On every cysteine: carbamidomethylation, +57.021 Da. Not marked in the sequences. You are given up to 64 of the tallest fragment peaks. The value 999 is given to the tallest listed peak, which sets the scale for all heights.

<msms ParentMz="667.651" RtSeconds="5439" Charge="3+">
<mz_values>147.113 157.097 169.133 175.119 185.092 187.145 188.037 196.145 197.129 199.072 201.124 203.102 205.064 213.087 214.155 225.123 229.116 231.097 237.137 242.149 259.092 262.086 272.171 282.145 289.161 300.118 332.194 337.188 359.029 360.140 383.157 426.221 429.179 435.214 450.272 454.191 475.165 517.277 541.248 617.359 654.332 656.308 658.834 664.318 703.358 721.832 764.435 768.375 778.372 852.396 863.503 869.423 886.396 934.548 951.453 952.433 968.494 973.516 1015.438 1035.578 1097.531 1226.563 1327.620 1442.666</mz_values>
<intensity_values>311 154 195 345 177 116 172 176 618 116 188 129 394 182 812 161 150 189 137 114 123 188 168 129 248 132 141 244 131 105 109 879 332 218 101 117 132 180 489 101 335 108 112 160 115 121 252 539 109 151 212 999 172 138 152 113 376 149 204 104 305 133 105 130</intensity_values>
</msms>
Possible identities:
1) QIGM[Oxidation]IDTEEVTNLDHNR (99%)
Modified residues: oxidation on M4; Elemental formula: C81H133N25O32S; Theoretical neutral mass: 1999.9269 Da; Backbone bonds with an ion: 14 of 16; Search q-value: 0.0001; Taxon: Caenorhabditis elegans; Order not fixed by the main ion series: Q1-I2, G3-M4
Fragment annotation: 175.119 = y1; 201.124 = int VT; 203.102 = int TE-CO; 205.064 = int GM[Oxidation]; 213.087 = int TE-H2O; 214.155 = a2; 225.123 = b2-NH3; 229.116 = int ID; 231.097 = int TE; 242.149 = b2; 259.092 = int EE; 282.145 = b3-NH3; 289.161 = y2; 360.140 = int TEE; 426.221 = y3; 429.179 = b4-NH3; 435.214 = y7 2+; 475.165 = int DTEE; 541.248 = y4; 654.332 = y5; 656.308 = b6-H2O; 664.318 = y11 2+; 721.832 = y12 2+; 768.375 = y6; 778.372 = y13 2+; 852.396 = y7-NH3; 869.423 = y7; 886.396 = b8-H2O; 951.453 = y8-NH3; 968.494 = y8; 1015.438 = b9-H2O; 1097.531 = y9; 1226.563 = y10; 1327.620 = y11; 1442.666 = y12

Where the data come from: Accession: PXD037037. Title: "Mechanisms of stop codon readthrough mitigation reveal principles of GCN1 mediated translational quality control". The study covers Caenorhabditis elegans and Homo sapiens. Proteins were proteolysed with trypsin. The measurements used Q Exactive HF as the mass spectrometer and HCD for fragmentation.